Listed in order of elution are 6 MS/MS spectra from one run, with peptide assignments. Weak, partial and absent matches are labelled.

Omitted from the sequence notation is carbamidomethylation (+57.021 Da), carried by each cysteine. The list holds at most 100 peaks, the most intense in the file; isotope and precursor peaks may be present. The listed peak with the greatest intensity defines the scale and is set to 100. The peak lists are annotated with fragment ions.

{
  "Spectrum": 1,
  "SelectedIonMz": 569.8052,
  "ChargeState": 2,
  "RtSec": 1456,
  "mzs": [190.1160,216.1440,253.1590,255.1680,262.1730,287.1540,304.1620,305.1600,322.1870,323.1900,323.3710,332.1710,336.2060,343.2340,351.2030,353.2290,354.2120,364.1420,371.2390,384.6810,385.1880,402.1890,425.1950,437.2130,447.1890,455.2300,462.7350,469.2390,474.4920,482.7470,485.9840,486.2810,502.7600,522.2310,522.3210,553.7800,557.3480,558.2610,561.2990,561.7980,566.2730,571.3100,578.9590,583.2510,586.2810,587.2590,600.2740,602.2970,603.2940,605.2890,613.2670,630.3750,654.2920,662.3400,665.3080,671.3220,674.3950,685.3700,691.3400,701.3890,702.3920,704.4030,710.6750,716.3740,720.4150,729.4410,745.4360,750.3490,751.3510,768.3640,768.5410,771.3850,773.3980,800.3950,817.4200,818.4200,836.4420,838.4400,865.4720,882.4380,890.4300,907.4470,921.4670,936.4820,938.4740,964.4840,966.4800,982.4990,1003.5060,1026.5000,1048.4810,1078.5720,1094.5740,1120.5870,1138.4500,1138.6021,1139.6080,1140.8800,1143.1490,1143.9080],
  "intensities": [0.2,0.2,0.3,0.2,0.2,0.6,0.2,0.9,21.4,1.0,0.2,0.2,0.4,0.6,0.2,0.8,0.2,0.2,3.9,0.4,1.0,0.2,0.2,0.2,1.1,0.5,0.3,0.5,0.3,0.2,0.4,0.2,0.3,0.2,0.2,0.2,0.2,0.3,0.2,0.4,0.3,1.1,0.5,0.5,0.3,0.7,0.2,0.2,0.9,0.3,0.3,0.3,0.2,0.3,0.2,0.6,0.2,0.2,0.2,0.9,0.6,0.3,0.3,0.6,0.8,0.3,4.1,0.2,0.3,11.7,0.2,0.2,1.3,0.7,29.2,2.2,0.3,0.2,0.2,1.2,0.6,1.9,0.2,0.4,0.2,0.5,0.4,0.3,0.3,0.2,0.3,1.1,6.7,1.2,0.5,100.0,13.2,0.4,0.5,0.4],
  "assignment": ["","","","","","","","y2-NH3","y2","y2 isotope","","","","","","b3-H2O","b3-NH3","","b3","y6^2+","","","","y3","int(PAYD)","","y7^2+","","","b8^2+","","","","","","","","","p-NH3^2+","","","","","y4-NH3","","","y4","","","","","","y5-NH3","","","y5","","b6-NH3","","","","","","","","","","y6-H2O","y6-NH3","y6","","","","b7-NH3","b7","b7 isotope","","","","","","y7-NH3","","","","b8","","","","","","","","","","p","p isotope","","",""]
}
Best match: TLRPAYDFR, good, 90%
Theoretical neutral mass: 1137.5931 Da | Matched intensity: 83% | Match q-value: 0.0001 | Organism: Flavobacterium johnsoniae

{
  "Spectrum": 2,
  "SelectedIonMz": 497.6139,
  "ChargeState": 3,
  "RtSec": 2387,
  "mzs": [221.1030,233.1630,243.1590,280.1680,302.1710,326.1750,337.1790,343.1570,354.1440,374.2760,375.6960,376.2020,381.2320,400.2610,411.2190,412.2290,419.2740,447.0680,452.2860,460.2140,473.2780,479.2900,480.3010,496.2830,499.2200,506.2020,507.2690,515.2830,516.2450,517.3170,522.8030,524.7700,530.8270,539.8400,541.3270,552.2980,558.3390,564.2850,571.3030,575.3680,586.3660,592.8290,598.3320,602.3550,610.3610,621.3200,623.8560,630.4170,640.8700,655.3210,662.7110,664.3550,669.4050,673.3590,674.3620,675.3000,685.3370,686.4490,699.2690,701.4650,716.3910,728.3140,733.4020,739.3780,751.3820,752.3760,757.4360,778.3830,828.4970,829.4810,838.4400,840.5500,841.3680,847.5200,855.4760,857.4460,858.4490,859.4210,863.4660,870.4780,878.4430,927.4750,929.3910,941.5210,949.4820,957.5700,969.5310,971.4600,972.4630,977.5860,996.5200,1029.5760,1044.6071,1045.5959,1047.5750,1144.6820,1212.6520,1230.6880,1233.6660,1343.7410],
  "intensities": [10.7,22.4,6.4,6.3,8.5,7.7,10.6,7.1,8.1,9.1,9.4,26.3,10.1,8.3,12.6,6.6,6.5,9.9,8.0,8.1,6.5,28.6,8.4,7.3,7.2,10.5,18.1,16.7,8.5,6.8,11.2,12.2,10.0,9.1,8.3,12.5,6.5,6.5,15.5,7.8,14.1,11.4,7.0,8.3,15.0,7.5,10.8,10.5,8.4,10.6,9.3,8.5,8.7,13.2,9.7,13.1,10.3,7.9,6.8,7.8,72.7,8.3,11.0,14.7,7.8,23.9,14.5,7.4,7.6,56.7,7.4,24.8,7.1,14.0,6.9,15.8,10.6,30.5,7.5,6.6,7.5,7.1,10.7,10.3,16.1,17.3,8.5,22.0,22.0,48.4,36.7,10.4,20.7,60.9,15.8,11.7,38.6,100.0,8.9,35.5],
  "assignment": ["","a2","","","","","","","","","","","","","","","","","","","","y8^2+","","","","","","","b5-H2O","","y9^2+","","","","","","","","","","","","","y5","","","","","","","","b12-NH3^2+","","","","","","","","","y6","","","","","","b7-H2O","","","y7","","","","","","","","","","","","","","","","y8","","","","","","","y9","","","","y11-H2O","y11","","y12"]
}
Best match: FLDASKLNLNDLK, firm, 99%
Theoretical neutral mass: 1489.8140 Da | Matched intensity: 30% | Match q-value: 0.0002 | Organism: Flavobacterium johnsoniae

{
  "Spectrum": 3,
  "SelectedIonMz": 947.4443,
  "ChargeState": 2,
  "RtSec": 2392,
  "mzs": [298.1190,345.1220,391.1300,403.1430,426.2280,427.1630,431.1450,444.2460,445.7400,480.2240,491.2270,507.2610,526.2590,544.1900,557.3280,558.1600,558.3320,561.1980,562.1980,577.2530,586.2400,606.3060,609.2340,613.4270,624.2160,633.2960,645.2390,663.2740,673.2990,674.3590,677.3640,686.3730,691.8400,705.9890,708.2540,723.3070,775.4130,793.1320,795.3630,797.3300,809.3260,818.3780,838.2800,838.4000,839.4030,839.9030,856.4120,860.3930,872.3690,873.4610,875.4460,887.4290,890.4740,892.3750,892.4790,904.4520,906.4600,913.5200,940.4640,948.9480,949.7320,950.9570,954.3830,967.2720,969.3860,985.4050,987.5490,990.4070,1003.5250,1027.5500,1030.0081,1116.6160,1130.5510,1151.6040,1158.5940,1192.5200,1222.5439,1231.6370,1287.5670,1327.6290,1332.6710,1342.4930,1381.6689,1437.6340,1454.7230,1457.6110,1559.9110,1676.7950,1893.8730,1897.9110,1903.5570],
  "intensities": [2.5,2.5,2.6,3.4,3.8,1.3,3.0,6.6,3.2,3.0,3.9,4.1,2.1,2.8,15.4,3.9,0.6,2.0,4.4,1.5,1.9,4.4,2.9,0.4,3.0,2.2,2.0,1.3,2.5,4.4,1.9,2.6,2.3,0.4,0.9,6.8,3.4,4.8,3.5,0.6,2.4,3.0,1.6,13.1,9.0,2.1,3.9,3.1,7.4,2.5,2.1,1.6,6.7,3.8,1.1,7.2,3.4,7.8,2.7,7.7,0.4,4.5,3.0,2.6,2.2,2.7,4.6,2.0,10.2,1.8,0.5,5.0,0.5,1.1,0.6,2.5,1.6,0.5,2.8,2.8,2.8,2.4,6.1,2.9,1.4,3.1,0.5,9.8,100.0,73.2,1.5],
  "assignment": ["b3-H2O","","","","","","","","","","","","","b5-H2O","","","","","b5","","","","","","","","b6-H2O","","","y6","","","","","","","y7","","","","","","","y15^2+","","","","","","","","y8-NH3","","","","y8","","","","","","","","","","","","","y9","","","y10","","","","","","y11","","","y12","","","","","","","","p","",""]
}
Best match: MSPDMTDLVETSNNIAR, good, 90%
Theoretical neutral mass: 1892.8608 Da | Matched intensity: 34% | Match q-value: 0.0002 | Organism: Flavobacterium johnsoniae

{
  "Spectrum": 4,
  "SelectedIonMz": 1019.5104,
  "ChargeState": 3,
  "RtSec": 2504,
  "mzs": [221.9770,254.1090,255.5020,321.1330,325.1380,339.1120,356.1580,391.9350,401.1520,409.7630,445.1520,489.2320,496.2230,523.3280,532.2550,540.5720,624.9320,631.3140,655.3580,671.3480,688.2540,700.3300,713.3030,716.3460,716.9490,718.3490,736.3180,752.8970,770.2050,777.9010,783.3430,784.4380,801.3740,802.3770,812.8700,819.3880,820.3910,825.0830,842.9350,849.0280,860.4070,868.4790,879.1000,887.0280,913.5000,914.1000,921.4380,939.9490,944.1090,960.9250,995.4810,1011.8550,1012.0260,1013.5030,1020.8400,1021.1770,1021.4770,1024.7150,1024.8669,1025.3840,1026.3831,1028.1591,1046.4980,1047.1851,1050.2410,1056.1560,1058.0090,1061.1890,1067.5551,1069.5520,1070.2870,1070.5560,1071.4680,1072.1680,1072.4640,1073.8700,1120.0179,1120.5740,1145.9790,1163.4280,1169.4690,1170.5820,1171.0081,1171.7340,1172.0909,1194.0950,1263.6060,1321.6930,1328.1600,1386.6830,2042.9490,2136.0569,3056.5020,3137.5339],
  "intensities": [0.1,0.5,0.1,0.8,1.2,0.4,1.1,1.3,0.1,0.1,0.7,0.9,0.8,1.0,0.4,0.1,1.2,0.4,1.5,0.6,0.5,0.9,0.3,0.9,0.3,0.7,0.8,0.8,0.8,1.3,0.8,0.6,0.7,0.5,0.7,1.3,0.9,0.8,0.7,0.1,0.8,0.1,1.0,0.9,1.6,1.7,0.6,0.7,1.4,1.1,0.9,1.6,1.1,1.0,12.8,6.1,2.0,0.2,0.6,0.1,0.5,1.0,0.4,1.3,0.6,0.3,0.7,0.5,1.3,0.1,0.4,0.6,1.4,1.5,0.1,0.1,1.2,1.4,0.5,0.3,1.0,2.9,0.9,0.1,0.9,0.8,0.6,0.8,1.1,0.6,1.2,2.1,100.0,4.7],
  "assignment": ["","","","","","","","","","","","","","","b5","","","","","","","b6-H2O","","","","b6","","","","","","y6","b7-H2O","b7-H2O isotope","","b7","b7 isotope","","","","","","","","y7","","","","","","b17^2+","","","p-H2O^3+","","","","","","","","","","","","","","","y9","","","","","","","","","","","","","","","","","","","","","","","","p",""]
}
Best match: STTLEWTTPVEHIHGNWPGEIPHVYR, tentative, 60%; or none of these, tentative, 40%

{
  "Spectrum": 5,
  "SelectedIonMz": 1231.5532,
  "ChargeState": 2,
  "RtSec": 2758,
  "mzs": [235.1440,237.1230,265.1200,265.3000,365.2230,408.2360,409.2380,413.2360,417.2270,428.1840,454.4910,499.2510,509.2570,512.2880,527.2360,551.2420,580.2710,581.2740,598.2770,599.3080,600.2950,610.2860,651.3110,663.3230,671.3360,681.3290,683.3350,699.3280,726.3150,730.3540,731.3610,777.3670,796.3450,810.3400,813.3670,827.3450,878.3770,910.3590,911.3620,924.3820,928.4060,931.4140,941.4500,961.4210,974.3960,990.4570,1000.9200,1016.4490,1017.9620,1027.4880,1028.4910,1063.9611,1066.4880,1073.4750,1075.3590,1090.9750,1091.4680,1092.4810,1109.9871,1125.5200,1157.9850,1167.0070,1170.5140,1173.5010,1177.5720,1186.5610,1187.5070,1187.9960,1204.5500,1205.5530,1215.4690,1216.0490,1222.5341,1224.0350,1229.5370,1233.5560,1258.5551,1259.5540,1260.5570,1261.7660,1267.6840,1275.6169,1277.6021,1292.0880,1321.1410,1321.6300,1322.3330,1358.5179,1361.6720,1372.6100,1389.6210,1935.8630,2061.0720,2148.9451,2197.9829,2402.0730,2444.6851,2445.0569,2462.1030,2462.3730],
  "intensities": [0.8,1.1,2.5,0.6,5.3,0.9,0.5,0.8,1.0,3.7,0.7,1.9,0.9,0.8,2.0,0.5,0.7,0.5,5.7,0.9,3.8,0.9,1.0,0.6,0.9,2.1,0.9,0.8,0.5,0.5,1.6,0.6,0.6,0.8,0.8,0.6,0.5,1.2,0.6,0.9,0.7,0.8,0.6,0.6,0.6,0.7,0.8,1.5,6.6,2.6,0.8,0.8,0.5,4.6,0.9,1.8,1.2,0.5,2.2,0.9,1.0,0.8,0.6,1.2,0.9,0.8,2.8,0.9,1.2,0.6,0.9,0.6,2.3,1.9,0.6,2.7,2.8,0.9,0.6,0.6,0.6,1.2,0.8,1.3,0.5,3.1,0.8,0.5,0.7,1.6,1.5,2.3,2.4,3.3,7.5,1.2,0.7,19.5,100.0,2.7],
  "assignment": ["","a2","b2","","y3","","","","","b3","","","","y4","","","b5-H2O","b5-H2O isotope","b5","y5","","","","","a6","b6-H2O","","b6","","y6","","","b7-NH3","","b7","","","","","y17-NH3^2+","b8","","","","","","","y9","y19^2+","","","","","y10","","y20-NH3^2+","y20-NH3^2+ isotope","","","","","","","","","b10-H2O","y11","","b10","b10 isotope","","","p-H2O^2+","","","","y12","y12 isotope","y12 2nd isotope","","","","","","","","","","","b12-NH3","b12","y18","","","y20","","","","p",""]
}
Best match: TYYVATNDYLANGGDNMSFFAK, good, 90%
Theoretical neutral mass: 2461.0896 Da | Matched intensity: 65% | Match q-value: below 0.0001 | Organism: Flavobacterium johnsoniae

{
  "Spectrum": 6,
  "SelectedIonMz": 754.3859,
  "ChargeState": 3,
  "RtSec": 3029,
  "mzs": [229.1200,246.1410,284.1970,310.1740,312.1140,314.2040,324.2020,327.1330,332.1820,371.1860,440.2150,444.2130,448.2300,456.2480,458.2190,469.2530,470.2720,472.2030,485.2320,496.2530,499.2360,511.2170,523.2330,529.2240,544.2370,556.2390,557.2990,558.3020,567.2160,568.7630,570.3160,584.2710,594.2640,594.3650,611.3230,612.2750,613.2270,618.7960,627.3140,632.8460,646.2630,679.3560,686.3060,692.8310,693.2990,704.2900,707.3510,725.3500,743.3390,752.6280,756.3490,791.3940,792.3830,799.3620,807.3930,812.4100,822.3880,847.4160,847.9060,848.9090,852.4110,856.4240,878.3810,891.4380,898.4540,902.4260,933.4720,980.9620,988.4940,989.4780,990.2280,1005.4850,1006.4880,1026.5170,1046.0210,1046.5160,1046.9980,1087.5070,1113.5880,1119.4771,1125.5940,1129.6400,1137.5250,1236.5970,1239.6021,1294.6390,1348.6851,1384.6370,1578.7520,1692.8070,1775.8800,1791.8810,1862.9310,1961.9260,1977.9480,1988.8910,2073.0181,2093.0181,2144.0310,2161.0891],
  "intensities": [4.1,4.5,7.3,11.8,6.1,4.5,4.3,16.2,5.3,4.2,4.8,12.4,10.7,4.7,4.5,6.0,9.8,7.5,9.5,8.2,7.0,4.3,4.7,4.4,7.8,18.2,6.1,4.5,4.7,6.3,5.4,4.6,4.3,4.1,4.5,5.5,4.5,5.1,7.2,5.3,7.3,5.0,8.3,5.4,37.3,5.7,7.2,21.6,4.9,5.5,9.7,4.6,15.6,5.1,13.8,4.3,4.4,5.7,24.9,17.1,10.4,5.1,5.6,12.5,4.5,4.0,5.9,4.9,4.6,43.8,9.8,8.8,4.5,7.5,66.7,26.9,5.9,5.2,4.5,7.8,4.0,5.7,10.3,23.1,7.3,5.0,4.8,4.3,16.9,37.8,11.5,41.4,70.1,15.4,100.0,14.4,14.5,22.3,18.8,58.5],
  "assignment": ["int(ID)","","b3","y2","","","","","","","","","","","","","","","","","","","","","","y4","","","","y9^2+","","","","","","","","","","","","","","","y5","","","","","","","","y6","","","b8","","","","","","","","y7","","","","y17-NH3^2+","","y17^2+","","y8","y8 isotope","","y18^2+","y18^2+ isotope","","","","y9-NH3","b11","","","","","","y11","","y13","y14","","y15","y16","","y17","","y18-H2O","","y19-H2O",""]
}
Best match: VAIDAVNETIVMNVVHMDYK, firm, 99%
Theoretical neutral mass: 2260.1232 Da | Matched intensity: 49% | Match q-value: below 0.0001

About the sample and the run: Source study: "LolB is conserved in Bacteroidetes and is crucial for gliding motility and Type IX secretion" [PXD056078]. Source species: Flavobacterium johnsoniae. The protein sample was treated with trypsin for digestion. Instrument: timsTOF Pro.